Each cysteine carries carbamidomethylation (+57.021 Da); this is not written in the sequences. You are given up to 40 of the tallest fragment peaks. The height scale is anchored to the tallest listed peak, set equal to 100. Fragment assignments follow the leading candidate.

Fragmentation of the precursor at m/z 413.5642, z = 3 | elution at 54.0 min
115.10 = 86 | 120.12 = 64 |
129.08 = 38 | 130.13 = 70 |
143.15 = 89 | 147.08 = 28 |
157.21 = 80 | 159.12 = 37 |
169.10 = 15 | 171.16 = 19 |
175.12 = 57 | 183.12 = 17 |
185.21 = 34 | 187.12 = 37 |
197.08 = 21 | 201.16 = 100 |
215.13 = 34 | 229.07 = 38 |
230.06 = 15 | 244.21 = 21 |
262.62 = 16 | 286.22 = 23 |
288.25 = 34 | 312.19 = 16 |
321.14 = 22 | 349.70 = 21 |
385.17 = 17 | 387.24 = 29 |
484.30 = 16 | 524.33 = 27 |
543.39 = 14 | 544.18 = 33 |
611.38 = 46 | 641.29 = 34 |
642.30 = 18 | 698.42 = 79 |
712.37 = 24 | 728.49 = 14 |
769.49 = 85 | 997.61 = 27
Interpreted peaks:
| m/z | ion |
|---|---|
| 115.10 | a2 |
| 143.15 | b2 |
| 157.21 | y1-H2O |
| 175.12 | y1 |
| 288.25 | y2 |
| 385.17 | y7 2+ |
| 387.24 | y3 |
| 524.33 | y4 |
| 611.38 | y5 |
| 698.42 | y6 |
| 769.49 | y7 |
| 997.61 | y9 |
Potential peptides: {"AAVDLASSHVLR": 0.99}
Modified residues: none
Molecular formula: C53H91N17O17
Matched intensity: 44%
Bond coverage: 9 of 11
Residues the ladder does not order: D4-L5

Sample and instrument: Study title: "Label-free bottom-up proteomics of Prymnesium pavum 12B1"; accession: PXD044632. The sample derives from Prymnesium parvum. Experimental condition: strain: 12B1; material: lyophilized cell pellet; extract: tryptic peptides (urea/SDS lysate). Peptides were generated by digestion with trypsin. Instrument: Orbitrap Fusion, HCD. Fragment m/z values are accurate only to about 0.5.